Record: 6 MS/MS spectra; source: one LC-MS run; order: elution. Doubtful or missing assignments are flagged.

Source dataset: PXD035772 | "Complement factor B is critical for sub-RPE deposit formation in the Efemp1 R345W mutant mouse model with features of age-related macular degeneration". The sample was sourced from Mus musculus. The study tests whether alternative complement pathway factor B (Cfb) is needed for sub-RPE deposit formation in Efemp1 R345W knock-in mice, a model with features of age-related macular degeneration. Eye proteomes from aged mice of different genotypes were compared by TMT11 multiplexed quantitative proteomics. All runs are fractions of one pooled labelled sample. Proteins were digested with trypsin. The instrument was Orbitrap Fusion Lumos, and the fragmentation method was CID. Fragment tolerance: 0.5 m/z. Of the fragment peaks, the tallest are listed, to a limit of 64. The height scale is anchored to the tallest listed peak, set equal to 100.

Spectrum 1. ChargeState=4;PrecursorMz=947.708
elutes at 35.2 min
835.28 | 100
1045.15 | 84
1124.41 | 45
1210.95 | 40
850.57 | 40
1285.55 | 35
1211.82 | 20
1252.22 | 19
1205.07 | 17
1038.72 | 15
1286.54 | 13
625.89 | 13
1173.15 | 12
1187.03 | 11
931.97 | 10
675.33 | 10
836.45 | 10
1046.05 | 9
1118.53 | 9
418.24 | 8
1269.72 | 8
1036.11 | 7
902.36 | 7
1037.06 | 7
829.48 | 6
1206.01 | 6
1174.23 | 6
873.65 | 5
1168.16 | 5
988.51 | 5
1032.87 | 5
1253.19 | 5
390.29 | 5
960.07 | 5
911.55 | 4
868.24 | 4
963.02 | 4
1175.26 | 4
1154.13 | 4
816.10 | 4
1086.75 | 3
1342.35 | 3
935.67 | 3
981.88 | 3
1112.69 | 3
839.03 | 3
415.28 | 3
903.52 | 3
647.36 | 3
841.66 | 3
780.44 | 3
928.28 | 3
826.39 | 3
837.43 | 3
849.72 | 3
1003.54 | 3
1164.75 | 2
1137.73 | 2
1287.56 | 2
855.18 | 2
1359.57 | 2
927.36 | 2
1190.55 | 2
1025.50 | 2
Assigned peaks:
780.44,y8
625.89,y13++
855.18,y18++
960.07,y20++ +PP[Oxidation]
988.51,y21++ +G
1045.15,y22++ +P[Oxidation]
1252.22,y24++ +GK[TMT6plex]
835.28,y24+++
1038.72,y31+++
1124.41,y34+++ +P[Oxidation]GS
418.24,b2 +[TMT6plex]-GM
675.33,b5 +P[Oxidation]GS
829.48,b7 +PG
1285.55,b12
850.57,b14++ +GK[TMT6plex]
1112.69,b20++
1205.07,b22++ +QG
1269.72,b23++ +E
1173.15,b34+++
390.29,a2
1118.53,y34-H2O+++ or y34-NH3+++
1286.54,b12 isotope
Peptide call: [TMT6plex]-GMP[Oxidation]GSPGGP[Oxidation]GNDGK[TMT6plex]P[Oxidation]GPP[Oxidation]GSQGESGRP[Oxidation]GPP[Oxidation]GPSGPR
Reliability: 30%
Competing matches: [TMT6plex]-GMP[Oxidation]GSP[Oxidation]GGPGNDGK[TMT6plex]P[Oxidation]GPP[Oxidation]GSQGESGRP[Oxidation]GPP[Oxidation]GPSGPR (confidence 25%)

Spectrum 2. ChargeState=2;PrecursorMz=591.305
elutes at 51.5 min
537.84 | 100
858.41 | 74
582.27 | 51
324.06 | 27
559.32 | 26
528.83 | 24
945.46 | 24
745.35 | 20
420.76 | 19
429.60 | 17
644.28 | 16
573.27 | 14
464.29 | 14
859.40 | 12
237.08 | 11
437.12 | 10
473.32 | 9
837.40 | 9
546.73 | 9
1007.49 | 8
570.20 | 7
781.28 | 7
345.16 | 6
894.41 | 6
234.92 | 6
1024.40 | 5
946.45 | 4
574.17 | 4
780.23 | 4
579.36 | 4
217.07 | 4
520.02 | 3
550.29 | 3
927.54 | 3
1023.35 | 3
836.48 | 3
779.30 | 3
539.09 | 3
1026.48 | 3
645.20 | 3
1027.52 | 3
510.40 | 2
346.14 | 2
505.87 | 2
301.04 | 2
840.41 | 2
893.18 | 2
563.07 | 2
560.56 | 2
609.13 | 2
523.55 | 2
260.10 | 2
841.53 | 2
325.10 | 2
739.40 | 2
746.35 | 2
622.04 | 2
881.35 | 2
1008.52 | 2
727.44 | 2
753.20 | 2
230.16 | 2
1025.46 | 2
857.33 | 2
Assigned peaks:
237.08,y2 +M[Oxidation]A
324.06,y3 +S
437.12,y4 +L
301.04,b1 +[TMT6plex]-A
573.27,b5
644.28,b6 +A
745.35,b7 +T
858.41,b8 +L
945.46,b9 +S
840.41,b8-H2O
927.54,b9-H2O
582.27,prec-H2O++
574.17,b5 isotope
645.20,b6 isotope
746.35,b7 isotope
859.40,b8 isotope
946.45,b9 isotope
Peptide call: [TMT6plex]-AGAGSATLSM[Oxidation]A
Reliability: 99%
Competing matches: none
Taxon: Mus musculus
Order not fixed by the main ion series: G2-S5, M10-A11

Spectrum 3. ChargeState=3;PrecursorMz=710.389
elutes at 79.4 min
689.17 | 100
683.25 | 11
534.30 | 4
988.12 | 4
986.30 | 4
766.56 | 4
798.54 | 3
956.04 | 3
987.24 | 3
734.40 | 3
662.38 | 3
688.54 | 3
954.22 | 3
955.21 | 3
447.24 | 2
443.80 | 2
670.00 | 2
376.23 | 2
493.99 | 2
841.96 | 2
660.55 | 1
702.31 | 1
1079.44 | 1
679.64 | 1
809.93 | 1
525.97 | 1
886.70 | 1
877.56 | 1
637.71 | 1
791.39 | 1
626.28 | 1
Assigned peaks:
534.30,y3 +SAK[TMT6plex]
662.38,y4 +Q
734.40,b8++
798.54,b9++ +Q
683.25,b2-NH3
Peptide call: [TMT6plex]-K[TMT6plex]LGEM[Oxidation]W[Dioxidation]SEQSAK[TMT6plex]
Reliability: 90%
Competing matches: none
Taxon: Mus musculus
Order not fixed by the main ion series: K1-E8, S10-K12

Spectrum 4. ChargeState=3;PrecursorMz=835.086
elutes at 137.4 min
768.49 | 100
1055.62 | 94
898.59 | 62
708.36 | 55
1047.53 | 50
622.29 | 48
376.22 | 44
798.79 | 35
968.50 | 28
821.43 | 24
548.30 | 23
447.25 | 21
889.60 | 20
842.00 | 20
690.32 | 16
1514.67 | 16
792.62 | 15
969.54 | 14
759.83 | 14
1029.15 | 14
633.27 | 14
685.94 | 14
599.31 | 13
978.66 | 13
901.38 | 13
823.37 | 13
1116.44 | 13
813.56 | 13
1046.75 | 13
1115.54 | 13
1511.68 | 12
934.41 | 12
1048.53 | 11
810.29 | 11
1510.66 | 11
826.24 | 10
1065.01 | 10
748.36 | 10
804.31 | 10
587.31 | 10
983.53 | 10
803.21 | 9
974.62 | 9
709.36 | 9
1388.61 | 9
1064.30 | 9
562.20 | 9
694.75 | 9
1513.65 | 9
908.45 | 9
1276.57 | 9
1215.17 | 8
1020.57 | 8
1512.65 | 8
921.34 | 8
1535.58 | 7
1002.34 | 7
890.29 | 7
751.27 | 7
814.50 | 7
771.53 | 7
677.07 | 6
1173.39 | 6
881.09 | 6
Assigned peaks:
376.22,y1 +K[TMT6plex]
447.25,y2 +A
548.30,y3 +T
708.36,y4 +C[Carbamidomethyl]
821.43,y5 +I
968.50,y6 +F
1115.54,y7 +F
751.27,y11++
562.20,b3 +[TMT6plex]-M[Oxidation]AN
633.27,b4 +A
690.32,b5 +G
901.38,b7 +PN
1002.34,b8 +T
1116.44,b9 +N
1173.39,b10 +G
587.31,b10++
1388.61,b12 +SQ
1535.58,b13 +F
768.49,b13++
842.00,b14++ +F
898.59,b15++ +I
978.66,b16++ +C[Carbamidomethyl]
1029.15,b17++ +T
889.60,b15-H2O++
1055.62,b18-H2O++
622.29,y8++ or b11-H2O++
694.75,b12++ or y10++
1064.30,y18++ or b18++
709.36,y4 isotope
969.54,y6 isotope
Peptide call: [TMT6plex]-M[Oxidation]ANAGPNTNGSQFFIC[Carbamidomethyl]TAK[TMT6plex]
Reliability: 95%
Competing matches: none
Taxon: Mus musculus
Order not fixed by the main ion series: M1-N3, P6-N7, S11-Q12

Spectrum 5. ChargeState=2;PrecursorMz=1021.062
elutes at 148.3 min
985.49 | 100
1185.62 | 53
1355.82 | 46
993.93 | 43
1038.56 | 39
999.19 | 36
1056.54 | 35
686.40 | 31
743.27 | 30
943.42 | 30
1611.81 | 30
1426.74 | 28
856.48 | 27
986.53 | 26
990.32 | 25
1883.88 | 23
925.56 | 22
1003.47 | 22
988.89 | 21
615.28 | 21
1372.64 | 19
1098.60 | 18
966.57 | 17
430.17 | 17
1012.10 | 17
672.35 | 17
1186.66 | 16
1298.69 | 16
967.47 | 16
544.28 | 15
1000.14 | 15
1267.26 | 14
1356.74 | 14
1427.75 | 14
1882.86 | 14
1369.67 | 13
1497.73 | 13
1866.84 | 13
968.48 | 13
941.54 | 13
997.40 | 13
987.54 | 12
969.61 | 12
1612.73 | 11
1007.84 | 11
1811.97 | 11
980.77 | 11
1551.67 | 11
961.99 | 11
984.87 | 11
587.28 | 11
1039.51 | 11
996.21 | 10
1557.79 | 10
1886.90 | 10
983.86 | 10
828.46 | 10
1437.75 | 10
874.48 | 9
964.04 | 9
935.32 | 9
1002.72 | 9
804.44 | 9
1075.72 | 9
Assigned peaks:
672.35,y6
985.49,y9 +PSE
1098.60,y10 +L
1185.62,y11 +S
1298.69,y12 +L
1355.82,y13 +G
1426.74,y14 +A
1497.73,y15 +A
1611.81,y16 +N
430.17,b2 +[TMT6plex]-AE
544.28,b3 +N
615.28,b4 +A
686.40,b5 +A
743.27,b6 +G
856.48,b7 +L
943.42,b8 +S
1056.54,b9 +L
1369.67,b12 +PSE
1557.79,b14 +TS
1866.84,b17 +PLV
1038.56,b9-H2O
587.28,a4
828.46,a7
1012.10,prec-H2O++
986.53,y9 isotope
1186.66,y11 isotope
1356.74,y13 isotope
1427.75,y14 isotope
1612.73,y16 isotope
Peptide call: [TMT6plex]-AENAAGLSLPSETSPLVR
Reliability: 99%
Competing matches: none
Taxon: Mus musculus
Order not fixed by the main ion series: A1-E2, P10-E12, T13-S14, P15-V17

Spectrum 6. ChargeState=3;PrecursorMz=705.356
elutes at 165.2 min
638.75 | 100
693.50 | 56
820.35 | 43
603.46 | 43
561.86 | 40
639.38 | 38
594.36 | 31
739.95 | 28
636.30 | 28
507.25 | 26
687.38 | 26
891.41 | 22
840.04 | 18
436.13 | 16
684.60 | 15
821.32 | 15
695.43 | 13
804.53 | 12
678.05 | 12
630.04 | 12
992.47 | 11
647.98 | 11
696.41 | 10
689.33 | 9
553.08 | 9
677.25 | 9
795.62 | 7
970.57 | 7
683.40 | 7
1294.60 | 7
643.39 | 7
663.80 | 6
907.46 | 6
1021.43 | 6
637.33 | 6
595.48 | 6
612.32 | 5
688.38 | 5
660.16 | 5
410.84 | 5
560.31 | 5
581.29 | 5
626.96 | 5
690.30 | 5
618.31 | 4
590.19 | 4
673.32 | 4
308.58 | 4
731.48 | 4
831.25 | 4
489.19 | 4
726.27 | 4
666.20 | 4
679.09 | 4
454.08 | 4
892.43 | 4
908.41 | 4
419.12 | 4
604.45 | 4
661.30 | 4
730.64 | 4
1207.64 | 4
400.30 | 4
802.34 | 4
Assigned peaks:
436.13,y3 +W[Trp->Kynurenin]AR
507.25,y4 +A
636.30,y5 +E
891.41,y8 +AIA
992.47,y9 +T
1207.64,y11 +NT
400.30,b2 +[TMT6plex]-AV
560.31,b3 +C[Carbamidomethyl]
1021.43,b7
561.86,b8++ +T
612.32,b9++ +T
739.95,b12++ +AIA
804.53,b13++ +E
840.04,b14++ +A
970.57,b16++ +W[Trp->Kynurenin]A
419.12,y3-NH3
489.19,y4-H2O
618.31,y5-H2O
603.46,b9-H2O++
638.75,b10-H2O++ or y12-H2O++
647.98,y12++ or b10++
689.33,b4-H2O or y6-H2O
695.43,b11-H2O++ or y13-H2O++
820.35,y7 or b5
637.33,y5 isotope
892.43,y8 isotope
Peptide call: [TMT6plex]-AVC[Carbamidomethyl]M[Oxidation]LSNTTAIAEAW[Trp->Kynurenin]AR
Reliability: 85%
Competing matches: none
Order not fixed by the main ion series: A1-V2, M4-S6, A10-A12, W15-A16